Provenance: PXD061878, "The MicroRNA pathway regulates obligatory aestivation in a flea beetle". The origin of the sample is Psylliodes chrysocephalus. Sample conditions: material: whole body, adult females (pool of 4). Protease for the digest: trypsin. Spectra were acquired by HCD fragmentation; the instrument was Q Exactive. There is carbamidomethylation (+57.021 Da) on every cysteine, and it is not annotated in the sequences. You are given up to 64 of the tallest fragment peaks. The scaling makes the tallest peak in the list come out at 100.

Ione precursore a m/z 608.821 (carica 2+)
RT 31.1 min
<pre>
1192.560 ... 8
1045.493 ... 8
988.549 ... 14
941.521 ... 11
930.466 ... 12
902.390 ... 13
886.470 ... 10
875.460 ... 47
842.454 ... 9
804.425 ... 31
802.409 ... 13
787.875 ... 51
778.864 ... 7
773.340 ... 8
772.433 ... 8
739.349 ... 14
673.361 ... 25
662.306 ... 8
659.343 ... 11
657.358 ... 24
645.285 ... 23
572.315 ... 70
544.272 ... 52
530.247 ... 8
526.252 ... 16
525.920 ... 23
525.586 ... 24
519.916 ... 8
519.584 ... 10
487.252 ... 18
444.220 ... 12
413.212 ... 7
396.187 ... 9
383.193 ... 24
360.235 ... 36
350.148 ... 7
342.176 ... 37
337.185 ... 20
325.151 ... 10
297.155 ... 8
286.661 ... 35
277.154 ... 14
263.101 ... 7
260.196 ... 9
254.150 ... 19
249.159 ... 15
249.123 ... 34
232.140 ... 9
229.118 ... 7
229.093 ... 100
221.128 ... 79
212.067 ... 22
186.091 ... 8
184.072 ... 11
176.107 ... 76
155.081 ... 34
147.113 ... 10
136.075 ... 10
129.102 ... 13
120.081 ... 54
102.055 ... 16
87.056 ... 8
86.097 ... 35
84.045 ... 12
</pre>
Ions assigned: immonium E-H2O 84.045; immonium L/I 86.097; a1 87.056; immonium E 102.055; immonium F 120.081; y1-H2O 129.102; y1 147.113; b2-NH3 212.067; b2 229.093; b3-NH3 325.151; b3 342.176; b4-NH3 396.187; b4 413.212; y4 487.252; y5 544.272; y6 657.358; b6 673.361; y7 804.425; y8 875.460; y9 988.549
Interpretation: NNIAFIGPNEK (99%)
Share of listed intensity explained: 39% | Protein match: Acetyl-CoA carboxylase (PSYICH_LOCUS350, A0A9P0CJ11) | Location: 302-312 | Protein's organism: Psylliodes chrysocephalus | Observed mass: 1215.627 Da